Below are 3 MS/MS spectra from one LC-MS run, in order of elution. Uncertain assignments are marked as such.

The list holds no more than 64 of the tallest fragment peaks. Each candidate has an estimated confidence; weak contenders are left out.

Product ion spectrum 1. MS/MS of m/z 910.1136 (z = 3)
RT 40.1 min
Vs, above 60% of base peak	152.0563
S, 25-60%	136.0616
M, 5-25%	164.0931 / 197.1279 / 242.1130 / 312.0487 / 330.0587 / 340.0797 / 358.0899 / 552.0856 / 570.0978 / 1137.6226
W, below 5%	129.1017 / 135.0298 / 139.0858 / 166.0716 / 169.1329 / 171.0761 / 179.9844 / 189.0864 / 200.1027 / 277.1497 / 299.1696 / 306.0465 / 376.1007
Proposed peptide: unknown

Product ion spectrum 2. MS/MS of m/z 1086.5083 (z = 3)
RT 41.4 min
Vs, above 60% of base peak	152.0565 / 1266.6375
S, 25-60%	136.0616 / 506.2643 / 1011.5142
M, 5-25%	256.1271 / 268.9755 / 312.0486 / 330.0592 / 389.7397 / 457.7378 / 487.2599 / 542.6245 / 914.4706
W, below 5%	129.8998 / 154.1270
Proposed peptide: VESGDPSLHPPPS[Phospho]PGTPSATPASPPASATPSQR
Certainty: very low
Close rivals: VESGDPSLHPPPSPGT[Phospho]PSATPASPPASATPSQR, very low; VESGDPSLHPPPSPGTPSAT[Phospho]PASPPASATPSQR, very low; VES[Phospho]GDPSLHPPPSPGTPSATPASPPASATPSQR, very low
Peak annotations (top candidate):
y13	1266.6375
y10	1011.5142
y10++	506.2643
y9	914.4706
y9++	457.7378
int. PGT	256.1271
y4	487.2599

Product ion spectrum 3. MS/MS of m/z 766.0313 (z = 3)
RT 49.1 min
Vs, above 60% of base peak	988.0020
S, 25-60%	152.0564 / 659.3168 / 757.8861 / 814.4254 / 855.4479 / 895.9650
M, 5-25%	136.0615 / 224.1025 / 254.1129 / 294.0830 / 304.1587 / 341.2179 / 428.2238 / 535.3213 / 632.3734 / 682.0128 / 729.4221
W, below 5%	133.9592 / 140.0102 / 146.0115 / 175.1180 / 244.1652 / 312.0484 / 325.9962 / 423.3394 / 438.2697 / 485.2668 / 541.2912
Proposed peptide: not identified

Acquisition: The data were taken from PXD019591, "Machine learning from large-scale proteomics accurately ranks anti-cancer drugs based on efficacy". The sample was taken from Homo sapiens. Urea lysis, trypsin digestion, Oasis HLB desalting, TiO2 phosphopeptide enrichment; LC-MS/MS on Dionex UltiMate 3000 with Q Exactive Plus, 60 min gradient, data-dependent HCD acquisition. Recorded for this sample: material: cancer cell line. The digest was prepared with trypsin. The instrument was Q Exactive Plus.